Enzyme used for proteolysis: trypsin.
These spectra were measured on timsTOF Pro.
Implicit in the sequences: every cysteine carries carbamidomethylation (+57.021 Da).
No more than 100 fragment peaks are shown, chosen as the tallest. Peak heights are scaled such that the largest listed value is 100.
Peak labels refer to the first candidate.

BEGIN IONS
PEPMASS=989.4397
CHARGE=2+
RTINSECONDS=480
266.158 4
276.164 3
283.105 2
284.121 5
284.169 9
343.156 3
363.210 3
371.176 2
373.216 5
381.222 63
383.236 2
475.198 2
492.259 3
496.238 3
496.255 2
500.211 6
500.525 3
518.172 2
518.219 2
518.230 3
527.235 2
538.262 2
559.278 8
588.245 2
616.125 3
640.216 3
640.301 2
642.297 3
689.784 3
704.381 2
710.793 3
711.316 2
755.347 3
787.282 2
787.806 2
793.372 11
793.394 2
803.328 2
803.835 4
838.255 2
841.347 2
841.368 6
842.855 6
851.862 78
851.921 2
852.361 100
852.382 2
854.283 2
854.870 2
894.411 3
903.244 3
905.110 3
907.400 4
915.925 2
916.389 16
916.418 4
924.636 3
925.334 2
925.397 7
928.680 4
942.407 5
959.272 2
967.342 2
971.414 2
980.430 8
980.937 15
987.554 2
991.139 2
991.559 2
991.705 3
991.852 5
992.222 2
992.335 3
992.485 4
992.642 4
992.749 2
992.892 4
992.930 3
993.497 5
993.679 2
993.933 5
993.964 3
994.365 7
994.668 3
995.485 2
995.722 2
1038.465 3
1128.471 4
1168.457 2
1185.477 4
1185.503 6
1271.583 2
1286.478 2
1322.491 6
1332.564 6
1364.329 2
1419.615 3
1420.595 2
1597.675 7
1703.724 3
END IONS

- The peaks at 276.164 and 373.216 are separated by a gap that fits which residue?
  Subtraction gives 97.052, which matches the residue mass of proline (P) (97.053).

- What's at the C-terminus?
  It is lysine (K).

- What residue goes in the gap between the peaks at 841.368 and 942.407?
  The spacing comes out at 101.039. That corresponds to threonine (T), residue mass 101.048.

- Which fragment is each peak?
  284.169	y2
381.222	y3
496.255	y4
640.301	y6
841.368	y8
942.407	y9
1128.471	y11
1185.503	y12
1332.564	y13
1419.615	y14
803.328	y16++
851.862	y17++
915.925	y18++
276.164	b2
373.216	b3
559.278	b5
793.394	b7
1597.675	b16
916.389	b18++
266.158	y2-H2O
363.210	y3-H2O
925.397	y9-NH3
527.235	y10-H2O++
1168.457	y12-NH3
842.855	y17-H2O++
907.400	b18-H2O++
980.430	precursor-H2O++
980.937	precursor-NH3++
284.121	int. PGE
518.219	int. PGESF
852.361	y17++ M+1

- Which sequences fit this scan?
  FKPGESFGGETSNSGDPHK
Certainty: almost certain

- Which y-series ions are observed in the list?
  y2, y3, y4, y6, y8, y9, y11, y12, y13, y14, y16, y17 and y18.

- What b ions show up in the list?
  b2, b3, b5, b7, b16 and b18.